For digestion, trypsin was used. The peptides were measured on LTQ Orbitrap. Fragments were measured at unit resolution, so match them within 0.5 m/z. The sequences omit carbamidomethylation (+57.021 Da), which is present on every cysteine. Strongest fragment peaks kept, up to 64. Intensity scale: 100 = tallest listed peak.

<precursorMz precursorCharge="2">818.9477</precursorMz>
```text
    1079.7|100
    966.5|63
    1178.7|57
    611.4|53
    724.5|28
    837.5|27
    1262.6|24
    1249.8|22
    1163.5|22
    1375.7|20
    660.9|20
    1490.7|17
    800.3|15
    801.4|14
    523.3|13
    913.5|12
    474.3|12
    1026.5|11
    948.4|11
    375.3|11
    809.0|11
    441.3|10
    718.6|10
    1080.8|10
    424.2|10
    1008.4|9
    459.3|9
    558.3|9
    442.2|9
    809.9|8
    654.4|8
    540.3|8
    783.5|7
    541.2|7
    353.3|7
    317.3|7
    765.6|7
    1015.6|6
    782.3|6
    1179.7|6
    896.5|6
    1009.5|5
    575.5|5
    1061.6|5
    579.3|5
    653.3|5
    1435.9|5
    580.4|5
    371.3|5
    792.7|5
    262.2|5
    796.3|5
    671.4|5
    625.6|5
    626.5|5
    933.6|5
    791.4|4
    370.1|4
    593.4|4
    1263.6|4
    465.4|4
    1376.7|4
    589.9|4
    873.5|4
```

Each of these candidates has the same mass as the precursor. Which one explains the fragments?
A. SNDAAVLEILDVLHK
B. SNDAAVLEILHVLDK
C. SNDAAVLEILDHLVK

B: SNDAAVLEILHVLDK. Count of matched b and y ions: 21 for A, 27 for B and 21 for C.

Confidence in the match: confident
Interpreted peaks: 262.2 = y2; 375.3 = y3; 474.3 = y4; 611.4 = y5; 724.5 = y6; 837.5 = y7; 966.5 = y8; 1079.7 = y9; 1178.7 = y10; 589.9 = y10++; 1249.8 = y11; 625.6 = y11++; 660.9 = y12++; 1435.9 = y13; 718.6 = y13++; 317.3 = b3; 459.3 = b5; 558.3 = b6; 671.4 = b7; 800.3 = b8; 913.5 = b9; 1026.5 = b10; 1163.5 = b11; 1262.6 = b12; 1375.7 = b13; 1490.7 = b14; 593.4 = y5-H2O; 948.4 = y8-H2O; 1061.6 = y9-H2O; 370.1 = b4-H2O; 371.3 = b4-NH3; 441.3 = b5-H2O; 653.3 = b7-H2O; 654.4 = b7-NH3; 782.3 = b8-H2O; 783.5 = b8-NH3; 896.5 = b9-NH3; 1008.4 = b10-H2O; 1080.8 = y9 iso1; 1179.7 = y10 iso1; 1263.6 = b12 iso1; 1376.7 = b13 iso1